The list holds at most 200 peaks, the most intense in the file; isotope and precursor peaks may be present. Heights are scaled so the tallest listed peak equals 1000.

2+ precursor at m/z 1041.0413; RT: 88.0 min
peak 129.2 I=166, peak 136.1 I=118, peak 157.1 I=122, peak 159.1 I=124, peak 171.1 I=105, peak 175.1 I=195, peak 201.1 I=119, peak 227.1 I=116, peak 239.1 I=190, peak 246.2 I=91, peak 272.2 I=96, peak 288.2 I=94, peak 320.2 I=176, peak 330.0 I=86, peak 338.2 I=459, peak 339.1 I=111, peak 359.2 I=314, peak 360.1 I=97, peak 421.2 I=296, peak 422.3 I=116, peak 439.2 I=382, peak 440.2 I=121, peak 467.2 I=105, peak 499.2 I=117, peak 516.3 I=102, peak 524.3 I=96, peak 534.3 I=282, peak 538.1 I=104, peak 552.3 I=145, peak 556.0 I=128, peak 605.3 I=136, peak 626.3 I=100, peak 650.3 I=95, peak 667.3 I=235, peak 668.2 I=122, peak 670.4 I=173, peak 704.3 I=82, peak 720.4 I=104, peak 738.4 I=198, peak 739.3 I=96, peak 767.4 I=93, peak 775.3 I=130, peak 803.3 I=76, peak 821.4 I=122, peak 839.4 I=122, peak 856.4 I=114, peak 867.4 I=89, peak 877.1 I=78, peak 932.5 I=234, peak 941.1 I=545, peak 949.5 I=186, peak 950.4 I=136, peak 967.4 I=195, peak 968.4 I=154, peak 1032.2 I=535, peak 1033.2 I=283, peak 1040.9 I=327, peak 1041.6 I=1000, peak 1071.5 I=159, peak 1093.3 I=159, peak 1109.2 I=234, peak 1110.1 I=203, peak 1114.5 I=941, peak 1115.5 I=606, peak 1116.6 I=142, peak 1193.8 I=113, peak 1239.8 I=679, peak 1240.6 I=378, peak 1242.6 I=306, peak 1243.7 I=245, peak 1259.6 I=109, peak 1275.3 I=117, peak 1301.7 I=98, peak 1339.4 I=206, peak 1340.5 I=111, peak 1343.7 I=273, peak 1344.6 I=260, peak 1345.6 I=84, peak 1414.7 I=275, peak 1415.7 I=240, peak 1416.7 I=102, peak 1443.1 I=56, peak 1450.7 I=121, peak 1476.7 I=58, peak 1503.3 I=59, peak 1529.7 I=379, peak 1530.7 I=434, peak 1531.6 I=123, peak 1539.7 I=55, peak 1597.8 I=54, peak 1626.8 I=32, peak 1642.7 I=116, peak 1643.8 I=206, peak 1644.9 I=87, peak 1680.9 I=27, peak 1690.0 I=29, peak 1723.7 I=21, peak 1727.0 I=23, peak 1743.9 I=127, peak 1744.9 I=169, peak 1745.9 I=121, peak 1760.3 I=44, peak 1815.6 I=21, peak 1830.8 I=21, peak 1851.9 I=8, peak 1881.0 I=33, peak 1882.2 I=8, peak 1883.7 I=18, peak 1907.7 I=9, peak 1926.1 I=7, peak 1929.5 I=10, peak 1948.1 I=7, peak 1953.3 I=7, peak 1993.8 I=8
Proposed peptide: SIHTIDATQPLEAVMDAIR
ID confidence: confident
Close rivals: none found
Modified residues: none | Molecular formula: C89H149N25O30S | Precursor error: +2.8 ppm | Intensity explained: 55% | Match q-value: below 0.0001 | Residues whose order the peaks leave open: S1-I2, P10-E12, M15-D16
Fragment ions: 1114.5 [y10], 1115.5 [y10 M+1], 941.1 [y17(2+)], 1032.2 [p-H2O(2+)], 338.2 [b3], 1530.7 [y14 M+1], 439.2 [b4], 1529.7 [y14], 359.2 [y3], 1242.6 [y11], 421.2 [b4-H2O], 534.3 [b5-H2O], 1414.7 [y13], 1343.7 [y12], 1344.6 [y12 M+1], 1243.7 [y11 M+1], 1415.7 [y13 M+1], 667.3 [b6], 738.4 [b7], 175.1 [y1], 967.4 [b9], 949.5 [b9-H2O], 320.2 [b3-H2O], 1744.9 [y16 M+1], 968.4 [b9 M+1], 552.3 [b5], 605.3 [y5], 775.3 [y7], 1743.9 [y16], 668.2 [b6 M+1], 821.4 [b8-H2O], 839.4 [b8], 157.1 [y1-H2O], 440.2 [b4 M+1], 201.1 [b2], 1642.7 [y15], 422.3 [b4-H2O M+1], 720.4 [b7-H2O], 360.1 [y3 M+1], 524.3 [a5], 739.3 [b7 M+1], 288.2 [y2], 704.3 [y6], 1476.7 [b14], 1881.0 [y17], 1727.0 [y16-NH3], 1882.2 [y17 M+1]

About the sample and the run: Enzymatic digestion was performed using trypsin. MS/MS on Orbitrap Fusion, fragmentation by HCD. Fragment masses are of low resolution, good to about 0.5 m/z.